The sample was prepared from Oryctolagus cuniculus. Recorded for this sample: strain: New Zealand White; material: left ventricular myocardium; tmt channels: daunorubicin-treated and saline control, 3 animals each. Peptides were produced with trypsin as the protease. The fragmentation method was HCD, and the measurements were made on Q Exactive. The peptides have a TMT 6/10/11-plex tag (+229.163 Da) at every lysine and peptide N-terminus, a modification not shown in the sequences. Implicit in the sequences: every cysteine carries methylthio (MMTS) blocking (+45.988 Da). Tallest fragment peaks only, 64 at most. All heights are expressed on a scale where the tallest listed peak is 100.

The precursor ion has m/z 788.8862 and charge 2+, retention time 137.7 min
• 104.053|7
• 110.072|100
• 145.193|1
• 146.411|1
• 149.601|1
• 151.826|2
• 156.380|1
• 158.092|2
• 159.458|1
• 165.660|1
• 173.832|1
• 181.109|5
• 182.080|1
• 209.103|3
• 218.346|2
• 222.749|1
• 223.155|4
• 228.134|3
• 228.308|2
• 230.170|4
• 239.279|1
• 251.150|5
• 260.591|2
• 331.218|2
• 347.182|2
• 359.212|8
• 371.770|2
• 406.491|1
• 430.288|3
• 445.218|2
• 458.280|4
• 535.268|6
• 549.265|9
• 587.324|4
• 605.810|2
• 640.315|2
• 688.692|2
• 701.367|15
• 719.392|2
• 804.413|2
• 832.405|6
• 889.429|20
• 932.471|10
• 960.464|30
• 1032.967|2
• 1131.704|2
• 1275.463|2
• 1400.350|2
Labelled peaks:
- 104.053: imm(M)
- 110.072: imm(H)
- 181.109: internal-AH-CO
- 182.080: y1
- 209.103: internal-AH
- 223.155: internal-HL-CO
- 228.134: internal-LN
- 230.170: whole tag
- 251.150: internal-HL
- 331.218: a1
- 359.212: b1
- 430.288: a2
- 458.280: b2
- 549.265: b8²⁺
- 587.324: b3
- 605.810: b9²⁺
- 701.367: b4
- 804.413: a5
- 832.405: b5
- 889.429: b6
- 932.471: a7
- 960.464: b7
Candidates, best first:
1) EVENMGAHLNAY, 99%
Modifications: only the fixed ones; Mass error: +1.5 ppm; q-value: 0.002; Protein: Cytochrome b-c1 complex subunit 1, mitochondrial (UQCRC1, A0A5F9DIE5); Location: 112-123; Precursor neutral mass: 1575.758 Da; Specificity: one end was not made by the enzyme; Residues whose order the peaks leave open: N10-A11